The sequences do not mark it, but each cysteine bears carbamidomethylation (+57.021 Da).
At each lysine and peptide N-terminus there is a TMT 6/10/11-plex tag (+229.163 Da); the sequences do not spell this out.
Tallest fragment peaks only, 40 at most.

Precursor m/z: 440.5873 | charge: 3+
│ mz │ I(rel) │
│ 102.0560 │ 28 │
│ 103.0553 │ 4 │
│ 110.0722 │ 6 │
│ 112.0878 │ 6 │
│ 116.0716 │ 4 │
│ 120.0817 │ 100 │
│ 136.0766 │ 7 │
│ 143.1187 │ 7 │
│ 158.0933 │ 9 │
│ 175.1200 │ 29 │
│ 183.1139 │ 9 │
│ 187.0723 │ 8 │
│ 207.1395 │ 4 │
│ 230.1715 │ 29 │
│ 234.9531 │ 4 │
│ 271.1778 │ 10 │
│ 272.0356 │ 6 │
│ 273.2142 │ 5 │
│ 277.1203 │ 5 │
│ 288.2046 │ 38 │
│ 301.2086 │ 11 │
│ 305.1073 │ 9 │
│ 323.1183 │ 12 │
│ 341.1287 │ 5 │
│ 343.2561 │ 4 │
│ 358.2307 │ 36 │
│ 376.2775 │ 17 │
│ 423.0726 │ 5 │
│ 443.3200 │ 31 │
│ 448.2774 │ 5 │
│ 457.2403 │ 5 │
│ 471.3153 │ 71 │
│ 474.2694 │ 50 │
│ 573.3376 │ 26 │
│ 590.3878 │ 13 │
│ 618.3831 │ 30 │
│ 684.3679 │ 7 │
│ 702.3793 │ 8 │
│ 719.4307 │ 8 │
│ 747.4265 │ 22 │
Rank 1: AGLFEVGEIR (almost certain)
Modified residues: only the fixed ones | Calculated mass: 1318.7448 Da | Share of listed intensity explained: 84% | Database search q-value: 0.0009 | Organism: Cupriavidus necator
Ions assigned:
120.0817  imm(F)
471.3153  b3
474.2694  y4
288.2046  y2
358.2307  b2
443.3200  a3
618.3831  b4
175.1200  y1
230.1715  tag ion
102.0560  imm(E)
573.3376  y5
747.4265  b5
590.3878  a4
301.2086  b1
271.1778  y2-NH3
158.0933  y1-NH3
187.0723  int(GE)
719.4307  a5
702.3793  y6
684.3679  y6-H2O
112.0878  imm(R-NH3)
273.2142  a1
277.1203  int(FE)
457.2403  y4-NH3

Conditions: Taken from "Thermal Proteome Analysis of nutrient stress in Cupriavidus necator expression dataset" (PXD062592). Origin (species): Cupriavidus necator H16. Sample conditions: strain: H16; material: cells. Proteins were proteolysed with trypsin. The data come from Q Exactive. Note that fragments of known charge are reported as if singly charged.